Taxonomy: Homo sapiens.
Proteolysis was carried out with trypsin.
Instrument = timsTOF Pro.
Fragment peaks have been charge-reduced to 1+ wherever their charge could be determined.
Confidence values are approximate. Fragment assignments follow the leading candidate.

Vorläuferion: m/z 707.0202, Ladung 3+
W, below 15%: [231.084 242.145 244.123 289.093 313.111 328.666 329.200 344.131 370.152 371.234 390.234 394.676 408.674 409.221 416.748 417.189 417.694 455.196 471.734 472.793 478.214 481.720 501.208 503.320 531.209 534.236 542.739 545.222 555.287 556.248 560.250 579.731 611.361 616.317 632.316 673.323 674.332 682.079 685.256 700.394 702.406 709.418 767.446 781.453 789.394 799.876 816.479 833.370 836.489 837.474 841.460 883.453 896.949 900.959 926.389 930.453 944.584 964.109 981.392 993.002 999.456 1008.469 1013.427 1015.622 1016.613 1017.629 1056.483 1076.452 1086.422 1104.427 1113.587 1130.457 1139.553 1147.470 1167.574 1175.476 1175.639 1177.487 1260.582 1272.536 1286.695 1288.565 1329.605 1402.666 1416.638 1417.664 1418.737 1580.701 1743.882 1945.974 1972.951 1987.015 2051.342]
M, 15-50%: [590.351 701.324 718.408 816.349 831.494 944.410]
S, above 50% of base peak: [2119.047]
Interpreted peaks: y3 390.234, y4 503.320, y5 590.351, y6 718.408, y7 831.494, y8 944.584, y8++ 472.793, y9 1015.622, y10 1175.639, y12 1418.737, b5 501.208, b7 701.324, b8 816.349, b8++ 408.674, b9 944.410, b10 1104.427, b11 1175.476, b12 1288.565, b18 1972.951, y6-H2O 700.394, y11-NH3 1286.695, b9-H2O 926.389, b10-H2O 1086.422, b11-NH3++ 579.731, b15-H2O++ 799.876, a7 673.323, precursor 2119.047
Putative peptide: GN(deam)RGDSIDQC(cam)ALIQSIKDK (highly likely)
Modifications: deamidation on N2 and carbamidomethylation on C10
Chemical formula: C86H147N27O33S
Calculated mass: 2118.0375 Da
Error: +0.6 ppm
Intensity explained: 67%
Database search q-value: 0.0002
Protein: Collagen alpha-3(VI) chain (COL6A3, P12111)
Position in protein: 2368-2386
Taxon: Homo sapiens